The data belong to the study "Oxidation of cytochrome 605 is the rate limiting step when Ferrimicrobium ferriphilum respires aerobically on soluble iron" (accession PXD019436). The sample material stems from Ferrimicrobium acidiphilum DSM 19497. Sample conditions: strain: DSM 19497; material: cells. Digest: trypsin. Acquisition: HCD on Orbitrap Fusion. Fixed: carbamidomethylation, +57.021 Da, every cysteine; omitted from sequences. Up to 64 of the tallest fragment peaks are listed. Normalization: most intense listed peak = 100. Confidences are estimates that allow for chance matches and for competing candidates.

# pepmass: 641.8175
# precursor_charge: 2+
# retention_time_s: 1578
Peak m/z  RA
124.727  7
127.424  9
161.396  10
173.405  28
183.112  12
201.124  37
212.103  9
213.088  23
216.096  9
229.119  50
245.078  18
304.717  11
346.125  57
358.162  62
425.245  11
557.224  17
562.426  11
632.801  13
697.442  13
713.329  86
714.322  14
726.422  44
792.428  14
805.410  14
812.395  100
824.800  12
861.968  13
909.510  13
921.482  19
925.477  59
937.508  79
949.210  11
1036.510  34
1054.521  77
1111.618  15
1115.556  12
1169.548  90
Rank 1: IDELVRPNPDD 0.99
Modified residues: none
Calculated monoisotopic mass: 1281.6201 Da
Matched intensity: 76%
Bond coverage: 7 of 10
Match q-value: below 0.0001
Source protein: Isoleucine--tRNA ligase (ileS, A0A0D8FWJ5)
Order not shown by the fragments: P7-N8, P9-D11
Peak assignments: 201.124 [a2], 212.103 [int. PN], 213.088 [int. PD], 229.119 [b2], 245.078 [int. DE], 346.125 [y3], 358.162 [b3], 557.224 [y5], 713.329 [y6], 726.422 [b6], 812.395 [y7], 925.477 [y8], 937.508 [b8], 1036.510 [y9-H2O], 1054.521 [y9], 1169.548 [y10]